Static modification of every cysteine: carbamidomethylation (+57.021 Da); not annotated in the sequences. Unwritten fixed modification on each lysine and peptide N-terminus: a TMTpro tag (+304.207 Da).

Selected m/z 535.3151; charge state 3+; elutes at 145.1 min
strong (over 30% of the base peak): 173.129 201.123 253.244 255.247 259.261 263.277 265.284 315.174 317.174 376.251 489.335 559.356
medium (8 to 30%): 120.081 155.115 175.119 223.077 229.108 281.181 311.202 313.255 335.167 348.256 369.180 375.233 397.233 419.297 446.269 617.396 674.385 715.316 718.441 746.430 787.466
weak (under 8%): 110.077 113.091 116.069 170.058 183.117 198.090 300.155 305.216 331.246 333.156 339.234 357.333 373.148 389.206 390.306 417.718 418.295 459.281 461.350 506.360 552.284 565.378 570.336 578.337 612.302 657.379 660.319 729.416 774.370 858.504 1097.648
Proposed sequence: AIQEALDLASIR (99%)
Chemical formula: C64[13C]7H123N17[15N]2O22; Error: -1.9 ppm; Backbone bonds with an ion: 10 of 11; Specificity: one end was not made by the enzyme; Stretches of unproven order: S10-I11
Fragment annotation: 175.12 = y1, 375.23 = y3, 446.27 = y4, 559.36 = y5, 674.39 = y6, 787.47 = y7, 858.50 = y8, 376.25 = b1, 489.34 = b2, 617.40 = b3, 746.43 = b4, 729.42 = b4-17, 348.26 = a1, 718.44 = a4, 300.16 = int(ALD), 305.22 = cleaved tag

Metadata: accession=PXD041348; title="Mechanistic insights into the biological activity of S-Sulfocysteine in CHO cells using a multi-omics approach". The biological source of the sample is Cricetulus griseus. Conditions of this sample: run type: fraction series; strain: CHO-K1 GS; material: cells; extract: tryptic peptides, high pH reversed-phase fraction; fraction: fraction 3. Cleavage enzyme: trypsin. What were the spectra measured on? timsTOF Pro.